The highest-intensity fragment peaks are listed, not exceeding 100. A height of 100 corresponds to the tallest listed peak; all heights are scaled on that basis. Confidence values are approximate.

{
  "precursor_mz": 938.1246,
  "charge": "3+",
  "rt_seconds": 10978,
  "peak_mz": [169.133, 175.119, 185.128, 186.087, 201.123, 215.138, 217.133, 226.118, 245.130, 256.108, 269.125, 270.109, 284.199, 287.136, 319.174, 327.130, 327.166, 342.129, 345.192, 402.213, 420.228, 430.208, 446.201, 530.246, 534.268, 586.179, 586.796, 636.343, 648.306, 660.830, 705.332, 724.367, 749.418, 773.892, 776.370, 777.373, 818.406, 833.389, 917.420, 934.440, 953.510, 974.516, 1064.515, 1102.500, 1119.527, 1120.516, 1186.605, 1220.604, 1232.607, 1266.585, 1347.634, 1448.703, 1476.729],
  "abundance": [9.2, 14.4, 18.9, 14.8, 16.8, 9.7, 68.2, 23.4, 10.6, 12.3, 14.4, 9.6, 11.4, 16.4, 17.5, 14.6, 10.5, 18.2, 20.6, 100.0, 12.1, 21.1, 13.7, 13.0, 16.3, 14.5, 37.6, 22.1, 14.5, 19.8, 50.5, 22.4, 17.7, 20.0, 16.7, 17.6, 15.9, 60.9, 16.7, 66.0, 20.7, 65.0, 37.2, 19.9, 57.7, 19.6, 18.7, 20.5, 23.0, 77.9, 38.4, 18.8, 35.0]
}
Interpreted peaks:
* 420.228 = y3 +W[+15.9949]AK
* 534.268 = y4 +N
* 648.306 = y5 +N
* 705.332 = y6 +G
* 776.370 = y7 +A
* 833.389 = y8 +G
* 934.440 = y9 +T
* 1119.527 = y11 +GQ
* 1266.585 = y12 +F
* 1220.604 = y22++
* 226.118 = b3 +AGP
* 430.208 = b5 +FG
* 818.406 = b8 +QLF
* 974.516 = b9 +R
* 1186.605 = b11 +PD
* 724.367 = b13++ +NF
* 773.892 = b14++ +V
* 201.123 = y2-NH3
* 402.213 = y3-H2O
* 917.420 = y9-NH3
* 1102.500 = y11-NH3
* 1347.634 = y13-H2O
* 186.087 = int GQ
* 217.133 = int PF-CO
* 245.130 = int PF
* 269.125 = int GQT-H2O
* 287.136 = int GQT
* 327.130 = int PDN
Proposed peptide: AGPFGQLFRPDNFVFGQTGAGNNW[+15.9949]AK
Reliability: 75%
Next best: none of these 25%
Observed mass: 2811.352 Da

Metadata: Peptides were produced with trypsin as the protease. Recorded on Orbitrap Fusion.